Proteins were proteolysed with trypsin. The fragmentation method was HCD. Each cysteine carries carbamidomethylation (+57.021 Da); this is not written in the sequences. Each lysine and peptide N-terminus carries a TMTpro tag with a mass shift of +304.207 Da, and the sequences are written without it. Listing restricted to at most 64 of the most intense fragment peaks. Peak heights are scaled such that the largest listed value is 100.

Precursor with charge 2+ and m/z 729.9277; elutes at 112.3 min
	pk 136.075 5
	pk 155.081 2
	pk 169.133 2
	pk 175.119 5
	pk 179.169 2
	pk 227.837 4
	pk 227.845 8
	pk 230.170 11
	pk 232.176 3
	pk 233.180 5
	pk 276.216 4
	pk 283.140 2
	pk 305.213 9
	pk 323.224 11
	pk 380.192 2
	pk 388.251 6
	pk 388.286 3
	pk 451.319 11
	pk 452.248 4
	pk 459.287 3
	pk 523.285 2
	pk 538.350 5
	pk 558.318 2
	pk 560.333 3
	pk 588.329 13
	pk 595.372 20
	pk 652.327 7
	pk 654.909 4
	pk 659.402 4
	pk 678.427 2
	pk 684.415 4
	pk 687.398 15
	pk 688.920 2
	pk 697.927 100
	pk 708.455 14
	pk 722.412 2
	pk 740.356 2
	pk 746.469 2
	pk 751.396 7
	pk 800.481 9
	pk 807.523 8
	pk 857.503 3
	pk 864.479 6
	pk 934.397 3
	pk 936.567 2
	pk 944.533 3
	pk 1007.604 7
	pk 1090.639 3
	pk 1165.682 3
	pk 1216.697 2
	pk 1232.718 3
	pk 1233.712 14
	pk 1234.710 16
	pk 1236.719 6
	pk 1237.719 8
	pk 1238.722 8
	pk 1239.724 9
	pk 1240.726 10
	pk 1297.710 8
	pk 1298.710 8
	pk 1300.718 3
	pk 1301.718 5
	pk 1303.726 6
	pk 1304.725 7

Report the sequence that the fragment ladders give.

Since the precursor at m/z 729.9277 has charge 2+, its neutral mass is 1457.841 Da.

We read the y series from the C-terminus, starting from water plus a proton (19.018):
y1 451.319: +432.301 = K(+304.21)
y2 538.350: +87.031 = S
y3 595.372: +57.022 = G
y4 708.455: +113.083 = L/I
y5 807.523: +99.068 = V
y6 936.567: +129.044 = E
y7 1007.604: +71.037 = A
Gap from the last y ion to MH+: 451.24 = M(+15.99) with the terminal +304.21

b-ion series, N-terminus onward, starting at 1.007 (a proton):
b1 452.248: +451.241 = M(+15.99) with the terminal +304.21
b2 523.285: +71.037 = A
b3 652.327: +129.042 = E
b4 751.396: +99.069 = V
b5 864.479: +113.083 = L/I
Spacing between the final b ion and MH+ minus water: 576.36 = a stretch that the mass alone does not identify

Peptide matched to the spectrum: M(+15.99)AEVIGSK, computed mass 1457.841 Da. Caveat: nothing in these steps tells L from I.

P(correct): 99%
Ions assigned: y1 = 451.32; y2 = 538.35; y3 = 595.37; y4 = 708.46; y5 = 807.52; y6 = 936.57; y7 = 1007.60; b1 = 452.25; b2 = 523.29; b3 = 652.33; b4 = 751.40; b5 = 864.48; b2-CH4SO = 459.29; b3-CH4SO = 588.33; b4-CH4SO = 687.40; b5-CH4SO = 800.48; b6-CH4SO = 857.50; b7-CH4SO = 944.53; precursor-CH4SO++ = 697.93; whole tag = 305.21